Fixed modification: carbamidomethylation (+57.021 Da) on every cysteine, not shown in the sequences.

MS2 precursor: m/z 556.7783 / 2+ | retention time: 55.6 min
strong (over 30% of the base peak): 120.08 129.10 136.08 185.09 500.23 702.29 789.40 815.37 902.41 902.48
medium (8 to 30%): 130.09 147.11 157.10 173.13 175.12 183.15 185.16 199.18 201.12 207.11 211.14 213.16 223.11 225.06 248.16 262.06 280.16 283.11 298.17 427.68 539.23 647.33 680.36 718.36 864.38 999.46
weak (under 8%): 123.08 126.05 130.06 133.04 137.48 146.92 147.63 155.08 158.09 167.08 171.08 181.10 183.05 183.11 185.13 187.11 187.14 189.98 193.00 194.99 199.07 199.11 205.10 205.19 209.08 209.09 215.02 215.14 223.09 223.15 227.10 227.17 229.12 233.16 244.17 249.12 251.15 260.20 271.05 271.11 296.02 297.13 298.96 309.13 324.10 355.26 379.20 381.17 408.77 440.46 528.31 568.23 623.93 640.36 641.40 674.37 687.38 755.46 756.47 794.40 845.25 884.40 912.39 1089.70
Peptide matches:
1. LPSIYCMTK (high, 99%)
Theoretical neutral mass: 1111.5406 Da | Mass error: +1.3 ppm | Share of listed intensity explained: 54% | Backbone bonds with an ion: 8 of 8 | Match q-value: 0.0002 | Neutral mass: 1111.542 Da
Labelled peaks:
  129.10 y1-H2O
  130.09 y1-NH3
  133.04 immonium C(cam)
  136.08 immonium Y
  147.11 y1
  157.10 internal-PS-CO
  167.08 internal-PS-H2O
  173.13 internal-SI-CO
  183.11 internal-SI-H2O
  183.15 a2
  185.09 internal-PS
  201.12 internal-SI
  211.14 b2
  248.16 y2
  280.16 b3-H2O
  298.17 b3
  324.10 internal-YC
  379.20 y3
  500.23 y8^2
  539.23 y4
  702.29 y5
  815.37 y6
  884.40 y7-H2O
  902.41 y7
  999.46 y8

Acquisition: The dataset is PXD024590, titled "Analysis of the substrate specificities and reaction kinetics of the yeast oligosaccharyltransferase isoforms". Material from Saccharomyces cerevisiae was analysed. Recorded for this sample: strain: BY4742 derivative; material: purified oligosaccharyltransferase complex; genotype: OST3 complex only (ost6 deletion, OST3 overexpression, OST4-1D4 tag); extract: tryptic peptides, EndoH deglycosylated. Digestion of the proteins employed trypsin. For these measurements the instrument was Q Exactive and fragmentation was done by HCD.